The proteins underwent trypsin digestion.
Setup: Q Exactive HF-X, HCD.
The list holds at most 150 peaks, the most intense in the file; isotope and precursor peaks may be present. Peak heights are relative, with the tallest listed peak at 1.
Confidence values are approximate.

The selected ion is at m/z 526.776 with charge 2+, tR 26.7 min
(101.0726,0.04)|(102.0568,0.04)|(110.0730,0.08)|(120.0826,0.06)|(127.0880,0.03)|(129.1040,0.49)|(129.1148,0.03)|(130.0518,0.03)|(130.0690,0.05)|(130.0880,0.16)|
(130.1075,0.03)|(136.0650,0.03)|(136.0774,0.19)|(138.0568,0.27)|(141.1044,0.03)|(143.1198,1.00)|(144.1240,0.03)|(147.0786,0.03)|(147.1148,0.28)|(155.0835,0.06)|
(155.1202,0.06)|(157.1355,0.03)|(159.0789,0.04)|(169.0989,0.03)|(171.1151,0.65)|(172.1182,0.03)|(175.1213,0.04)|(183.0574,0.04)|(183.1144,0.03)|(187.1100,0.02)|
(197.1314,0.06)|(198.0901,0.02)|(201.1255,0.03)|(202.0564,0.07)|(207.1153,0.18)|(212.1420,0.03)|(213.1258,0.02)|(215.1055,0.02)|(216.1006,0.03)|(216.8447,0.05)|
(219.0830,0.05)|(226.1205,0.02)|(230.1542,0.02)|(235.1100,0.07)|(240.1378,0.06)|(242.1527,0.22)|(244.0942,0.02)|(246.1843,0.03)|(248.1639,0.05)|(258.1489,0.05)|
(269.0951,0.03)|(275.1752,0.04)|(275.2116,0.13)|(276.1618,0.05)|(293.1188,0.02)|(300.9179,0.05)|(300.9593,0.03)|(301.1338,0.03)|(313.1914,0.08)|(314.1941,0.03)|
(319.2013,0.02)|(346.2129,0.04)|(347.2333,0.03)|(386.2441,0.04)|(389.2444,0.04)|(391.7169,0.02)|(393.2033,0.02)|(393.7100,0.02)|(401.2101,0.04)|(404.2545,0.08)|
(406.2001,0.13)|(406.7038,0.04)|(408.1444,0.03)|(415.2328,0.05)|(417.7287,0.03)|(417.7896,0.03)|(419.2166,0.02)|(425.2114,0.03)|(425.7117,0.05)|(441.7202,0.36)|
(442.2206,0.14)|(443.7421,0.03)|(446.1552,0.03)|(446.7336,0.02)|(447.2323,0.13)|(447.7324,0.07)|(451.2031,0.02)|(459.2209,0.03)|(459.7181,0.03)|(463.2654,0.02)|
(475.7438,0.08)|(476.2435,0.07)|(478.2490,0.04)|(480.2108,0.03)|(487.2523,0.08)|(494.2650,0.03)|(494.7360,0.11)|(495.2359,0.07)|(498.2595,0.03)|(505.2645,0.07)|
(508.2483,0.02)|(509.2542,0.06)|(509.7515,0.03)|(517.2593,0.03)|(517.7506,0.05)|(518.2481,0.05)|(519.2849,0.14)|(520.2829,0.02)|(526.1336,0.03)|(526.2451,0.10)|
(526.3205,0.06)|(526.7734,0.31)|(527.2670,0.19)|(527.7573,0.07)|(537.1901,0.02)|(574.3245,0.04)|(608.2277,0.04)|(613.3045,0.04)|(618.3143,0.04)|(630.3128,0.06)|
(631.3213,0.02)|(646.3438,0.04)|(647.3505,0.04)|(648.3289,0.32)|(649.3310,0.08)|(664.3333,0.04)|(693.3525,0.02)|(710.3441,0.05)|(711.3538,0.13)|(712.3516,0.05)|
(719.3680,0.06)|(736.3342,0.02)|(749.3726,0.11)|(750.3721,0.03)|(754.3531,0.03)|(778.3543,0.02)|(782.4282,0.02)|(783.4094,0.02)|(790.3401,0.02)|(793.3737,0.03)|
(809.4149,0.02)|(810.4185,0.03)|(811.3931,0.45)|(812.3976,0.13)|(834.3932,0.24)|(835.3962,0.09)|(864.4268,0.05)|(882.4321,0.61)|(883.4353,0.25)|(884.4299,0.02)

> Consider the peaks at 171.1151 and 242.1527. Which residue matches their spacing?
The gap equals 71.0376 and corresponds to alanine (A), which has a residue mass of 71.0371.

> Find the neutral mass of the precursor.
By the relation M = (m/z − 1.00728) × 2, M is 1051.537 Da.

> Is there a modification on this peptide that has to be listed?
Negative.

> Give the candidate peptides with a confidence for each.
GLAYEDEKK
Probability: 0.99

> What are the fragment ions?
Imm-E = 102.0568, y1-H2O+ = 129.1040, y1-NH3+ = 130.0880, Imm-Y = 136.0774, a2+ = 143.1198, a2+ isotope = 144.1240, y1+ = 147.1148, b2+ = 171.1151, b2+ isotope = 172.1182, int(AY-CO) = 207.1153, int(EK-CO) = 230.1542, int(AY) = 235.1100, int(EK-H2O) = 240.1378, b3+ = 242.1527, int(EK) = 258.1489, y2+ = 275.2116, int(YE) = 293.1188, y3-H2O+ = 386.2441, y3+ = 404.2545, y6++ = 406.2001, y6++ isotope = 406.7038, int(YED) = 408.1444, y7++ = 441.7202, y7++ isotope = 442.2206, y8++ = 498.2595, y4+ = 519.2849, prec++ = 526.7734, int(YEDE) = 537.1901, y5-H2O+ = 630.3128, y5-H2O+ isotope = 631.3213, y5+ = 648.3289, y5+ isotope = 649.3310, y6+ = 811.3931, y6+ isotope = 812.3976, y7-H2O+ = 864.4268, y7+ = 882.4321, y7+ isotope = 883.4353

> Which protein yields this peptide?
Cytidylate kinase (cmk, A0AB35G0M4, Leuconostoc gelidum), residues 50 to 58.